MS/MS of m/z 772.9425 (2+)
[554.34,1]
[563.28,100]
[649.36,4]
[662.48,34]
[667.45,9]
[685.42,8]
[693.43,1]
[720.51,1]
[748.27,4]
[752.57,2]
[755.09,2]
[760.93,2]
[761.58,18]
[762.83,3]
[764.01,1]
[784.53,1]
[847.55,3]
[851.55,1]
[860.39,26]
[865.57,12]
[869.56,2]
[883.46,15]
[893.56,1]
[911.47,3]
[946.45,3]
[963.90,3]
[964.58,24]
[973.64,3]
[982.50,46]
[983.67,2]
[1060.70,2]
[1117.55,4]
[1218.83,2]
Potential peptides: {"LAAATGSIVVVPQYR": "near certain"}
PTMs: none | Formula: C70H117N19O20 | Calculated monoisotopic mass: 1543.8722 Da | Intensity explained: 87% | Backbone bonds with an ion: 6 of 14 | Protein match: Carboxylesterase type B domain-containing protein (M408DRAFT_14228, A0A0C3BPZ3) | Protein's organism: Serendipita vermifera | Measured neutral mass: 1543.870 Da | Order not shown by the fragments: L1-T5, G6-S7, P12-R15
Assignments: 563.28: y4+ | 662.48: y5+ | 667.45: b8-H2O+ | 685.42: b8+ | 761.58: y6+ | 860.39: y7+ | 865.57: b10-H2O+ | 883.46: b10+ | 964.58: b11-H2O+ | 973.64: y8+ | 982.50: b11+ | 983.67: b11+ isotope | 1117.55: y10+

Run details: In terms of species, the sample is from Serendipita vermifera MAFF 305830. The sample: method: 2D LC-MS/MS, LTQ Orbitrap. Protease used: trypsin. Fragments were measured at unit resolution, so match them within 0.5 m/z.